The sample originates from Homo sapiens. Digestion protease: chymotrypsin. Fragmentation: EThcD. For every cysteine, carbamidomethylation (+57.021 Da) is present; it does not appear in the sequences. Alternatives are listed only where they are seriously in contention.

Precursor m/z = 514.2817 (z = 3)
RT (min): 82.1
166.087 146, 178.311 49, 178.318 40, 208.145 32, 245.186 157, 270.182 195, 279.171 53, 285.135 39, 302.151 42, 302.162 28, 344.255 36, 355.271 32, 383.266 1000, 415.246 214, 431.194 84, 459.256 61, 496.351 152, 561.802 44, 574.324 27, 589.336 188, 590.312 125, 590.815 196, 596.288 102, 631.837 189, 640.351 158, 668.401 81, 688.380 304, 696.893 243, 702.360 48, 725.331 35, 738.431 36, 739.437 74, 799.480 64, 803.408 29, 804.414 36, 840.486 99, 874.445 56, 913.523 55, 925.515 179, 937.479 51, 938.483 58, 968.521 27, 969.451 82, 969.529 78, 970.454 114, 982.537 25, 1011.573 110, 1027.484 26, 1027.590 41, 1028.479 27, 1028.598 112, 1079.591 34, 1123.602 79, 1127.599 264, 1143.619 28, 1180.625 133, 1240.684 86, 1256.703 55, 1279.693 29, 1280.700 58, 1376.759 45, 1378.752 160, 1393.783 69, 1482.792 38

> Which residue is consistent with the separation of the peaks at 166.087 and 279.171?
Between the peaks lies a gap of 113.084, matching leucine or isoleucine (L/I), for which the residue mass is 113.084.

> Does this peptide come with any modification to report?
No, nothing to report.

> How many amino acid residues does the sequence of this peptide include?
It has 14 residues.

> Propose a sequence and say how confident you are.
  FHIRPATEGPGVLF, probability 0.99

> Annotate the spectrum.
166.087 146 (y1), 178.311 49 (unassigned), 178.318 40 (unassigned), 208.145 32 (unassigned), 245.186 157 (unassigned), 270.182 195 (internal GVL), 279.171 53 (y2), 285.135 39 (b2), 302.151 42 (unassigned), 302.162 28 (c2), 344.255 36 (unassigned), 355.271 32 (unassigned), 383.266 1000 (unassigned), 415.246 214 (c3), 431.194 84 (unassigned), 459.256 61 (unassigned), 496.351 152 (unassigned), 561.802 44 (unassigned), 574.324 27 (z6+1), 589.336 188 (y6), 590.312 125 (unassigned), 590.815 196 (c11^2), 596.288 102 (unassigned), 631.837 189 (b12^2), 640.351 158 (c12^2), 668.401 81 (c5), 688.380 304 (b13^2), 696.893 243 (c13^2), 702.360 48 (z7), 725.331 35 (unassigned), 738.431 36 (c6-1), 739.437 74 (c6), 799.480 64 (unassigned), 803.408 29 (z8), 804.414 36 (z8+1), 840.486 99 (c7), 874.445 56 (z9), 913.523 55 (unassigned), 925.515 179 (unassigned), 937.479 51 (unassigned), 938.483 58 (unassigned), 968.521 27 (c8-1), 969.451 82 (unassigned), 969.529 78 (c8), 970.454 114 (unassigned), 982.537 25 (unassigned), 1011.573 110 (unassigned), 1027.484 26 (unassigned), 1027.590 41 (unassigned), 1028.479 27 (unassigned), 1028.598 112 (unassigned), 1079.591 34 (unassigned), 1123.602 79 (c10), 1127.599 264 (z11), 1143.619 28 (y11), 1180.625 133 (c11), 1240.684 86 (z12), 1256.703 55 (y12), 1279.693 29 (c12), 1280.700 58 (unassigned), 1376.759 45 (unassigned), 1378.752 160 (z13+1), 1393.783 69 (unassigned), 1482.792 38 (unassigned)

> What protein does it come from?
Collagen alpha-1(XVIII) chain (COL18A1, P39060), residues 511 to 524.